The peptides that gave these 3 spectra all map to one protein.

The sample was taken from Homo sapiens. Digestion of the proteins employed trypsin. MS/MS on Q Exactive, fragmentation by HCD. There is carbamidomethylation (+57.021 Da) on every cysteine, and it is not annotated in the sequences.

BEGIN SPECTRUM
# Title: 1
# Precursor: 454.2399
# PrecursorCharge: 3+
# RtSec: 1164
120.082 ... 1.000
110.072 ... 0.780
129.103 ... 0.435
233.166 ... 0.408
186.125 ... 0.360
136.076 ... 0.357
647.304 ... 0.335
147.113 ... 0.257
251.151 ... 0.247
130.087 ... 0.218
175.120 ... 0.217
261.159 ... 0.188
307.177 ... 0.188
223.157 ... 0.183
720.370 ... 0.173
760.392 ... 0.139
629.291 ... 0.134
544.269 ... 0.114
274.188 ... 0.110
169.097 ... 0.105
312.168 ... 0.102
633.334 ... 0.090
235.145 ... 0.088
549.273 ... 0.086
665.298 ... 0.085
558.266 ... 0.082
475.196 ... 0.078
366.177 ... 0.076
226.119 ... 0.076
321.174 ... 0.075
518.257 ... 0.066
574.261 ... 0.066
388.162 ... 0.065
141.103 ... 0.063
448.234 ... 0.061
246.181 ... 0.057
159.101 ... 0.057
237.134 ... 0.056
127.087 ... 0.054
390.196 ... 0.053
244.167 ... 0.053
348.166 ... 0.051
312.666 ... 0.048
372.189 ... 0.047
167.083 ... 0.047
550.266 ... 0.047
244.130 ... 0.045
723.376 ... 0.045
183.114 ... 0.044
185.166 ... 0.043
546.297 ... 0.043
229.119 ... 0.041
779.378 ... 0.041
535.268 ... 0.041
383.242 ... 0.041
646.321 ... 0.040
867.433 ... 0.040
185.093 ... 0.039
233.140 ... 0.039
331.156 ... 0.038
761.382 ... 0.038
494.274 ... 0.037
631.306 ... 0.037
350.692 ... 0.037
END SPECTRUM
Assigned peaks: {"110.07": "immonium H", "120.08": "immonium F", "129.10": "y1-H2O", "130.09": "y1-NH3", "136.08": "immonium Y", "147.11": "y1", "223.16": "a2", "229.12": "int LD", "233.14": "b2-H2O", "237.13": "int HV", "244.13": "int DK", "246.18": "y2", "251.15": "b2", "312.17": "b5-H2O++", "312.67": "b5-NH3++", "321.17": "b5++", "348.17": "b3-H2O", "366.18": "b3", "383.24": "y3", "388.16": "int SYH", "448.23": "p-H2O+++", "475.20": "int SSYH", "494.27": "b4", "546.30": "y4", "558.27": "b9++", "633.33": "y5", "720.37": "y6", "867.43": "y7"}
First choice: HLDKFSSYHVK 99%

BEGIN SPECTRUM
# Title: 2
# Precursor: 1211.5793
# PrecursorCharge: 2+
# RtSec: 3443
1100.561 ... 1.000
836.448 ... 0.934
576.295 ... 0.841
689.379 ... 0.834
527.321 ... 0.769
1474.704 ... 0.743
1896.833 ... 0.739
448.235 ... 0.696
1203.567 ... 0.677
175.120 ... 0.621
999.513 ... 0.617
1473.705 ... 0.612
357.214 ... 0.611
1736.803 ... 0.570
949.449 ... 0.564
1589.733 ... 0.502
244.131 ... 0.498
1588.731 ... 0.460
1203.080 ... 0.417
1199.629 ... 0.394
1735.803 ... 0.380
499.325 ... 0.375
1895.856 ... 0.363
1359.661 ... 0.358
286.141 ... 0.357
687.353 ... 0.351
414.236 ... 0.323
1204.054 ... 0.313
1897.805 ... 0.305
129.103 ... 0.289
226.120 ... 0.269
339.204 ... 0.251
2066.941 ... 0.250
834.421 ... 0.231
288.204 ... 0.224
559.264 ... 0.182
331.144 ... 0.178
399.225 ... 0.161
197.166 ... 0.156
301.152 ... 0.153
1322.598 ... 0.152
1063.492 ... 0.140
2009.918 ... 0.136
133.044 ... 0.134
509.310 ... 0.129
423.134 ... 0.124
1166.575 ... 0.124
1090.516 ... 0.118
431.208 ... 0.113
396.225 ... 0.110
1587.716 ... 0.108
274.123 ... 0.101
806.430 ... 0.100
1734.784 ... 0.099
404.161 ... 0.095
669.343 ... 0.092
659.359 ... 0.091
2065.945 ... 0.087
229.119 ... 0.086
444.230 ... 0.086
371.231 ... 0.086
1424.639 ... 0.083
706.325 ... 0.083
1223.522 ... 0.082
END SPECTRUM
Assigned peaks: {"133.04": "immonium C(cam)", "175.12": "y1", "226.12": "b2-H2O", "229.12": "int DL", "244.13": "b2", "274.12": "int LC", "286.14": "int DLG", "288.20": "y2", "331.14": "int GLC", "339.20": "b3-H2O", "357.21": "b3", "396.23": "b4-H2O", "399.23": "int DLGL", "414.24": "b4", "423.13": "int CFD", "431.21": "y3-NH3", "444.23": "int LGLC", "448.24": "y3", "499.33": "a5", "509.31": "b5-H2O", "527.32": "b5", "559.26": "y4-NH3", "576.30": "y4", "659.36": "a6", "669.34": "b6-H2O", "687.35": "b6", "689.38": "y5", "806.43": "a7", "834.42": "b7", "836.45": "y6", "949.45": "b8", "999.51": "y7", "1063.49": "b9", "1100.56": "y8", "1199.63": "y9", "1223.52": "b10", "1322.60": "b11", "1359.66": "y10", "1473.71": "y11", "1474.70": "y11 iso1", "1588.73": "y12", "1589.73": "y12 iso1", "1735.80": "y13", "1736.80": "y13 iso1", "2065.95": "y16"}
First choice: KDLGLCFDNCVTYFLQCLR 99%

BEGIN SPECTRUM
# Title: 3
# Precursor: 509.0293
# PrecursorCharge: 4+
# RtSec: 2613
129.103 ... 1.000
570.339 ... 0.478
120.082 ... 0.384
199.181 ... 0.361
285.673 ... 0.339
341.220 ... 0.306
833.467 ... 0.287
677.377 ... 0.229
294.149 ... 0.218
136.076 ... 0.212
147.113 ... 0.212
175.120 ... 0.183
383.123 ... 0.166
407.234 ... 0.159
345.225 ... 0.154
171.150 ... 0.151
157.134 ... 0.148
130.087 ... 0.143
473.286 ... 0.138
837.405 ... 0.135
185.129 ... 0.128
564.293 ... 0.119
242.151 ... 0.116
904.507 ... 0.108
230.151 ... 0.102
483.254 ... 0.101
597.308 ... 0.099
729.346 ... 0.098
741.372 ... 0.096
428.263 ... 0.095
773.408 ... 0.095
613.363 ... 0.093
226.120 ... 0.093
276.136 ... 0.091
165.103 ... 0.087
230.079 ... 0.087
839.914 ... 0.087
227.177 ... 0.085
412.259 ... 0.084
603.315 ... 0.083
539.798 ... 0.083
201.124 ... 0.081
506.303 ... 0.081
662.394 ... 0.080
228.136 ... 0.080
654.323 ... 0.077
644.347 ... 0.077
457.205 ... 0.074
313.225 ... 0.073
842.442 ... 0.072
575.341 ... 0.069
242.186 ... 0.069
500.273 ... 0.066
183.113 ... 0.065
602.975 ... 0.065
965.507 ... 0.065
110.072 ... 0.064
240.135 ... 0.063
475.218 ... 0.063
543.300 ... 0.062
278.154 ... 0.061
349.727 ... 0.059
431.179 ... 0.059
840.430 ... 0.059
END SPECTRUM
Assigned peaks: {"129.10": "y1-H2O", "130.09": "y1-NH3", "147.11": "y1", "199.18": "a2", "227.18": "b2", "230.15": "y2-CH4SO", "294.15": "y2", "407.23": "y3", "431.18": "int DTDV", "483.25": "y8++", "500.27": "int IKEE", "506.30": "y4", "539.80": "y9++", "597.31": "y10++", "602.98": "y15+++", "603.32": "y5-H2O", "613.36": "b5", "654.32": "y11++", "773.41": "y7-CH4SO", "837.41": "y7", "839.91": "y14++", "965.51": "y8"}
First choice: IIKEEINDIKDTDVIM[+15.9949]K 99%

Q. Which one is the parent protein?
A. Cyclic GMP-AMP synthase (CGAS, Q8N884).

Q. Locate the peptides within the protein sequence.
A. IIKEEINDIKDTDVIMK (283-299), HLDKFSSYHVK (429-439), KDLGLCFDNCVTYFLQCLR (458-476).

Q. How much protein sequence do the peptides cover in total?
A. The peptides cover 47 of the 522 residues, i.e. 9%.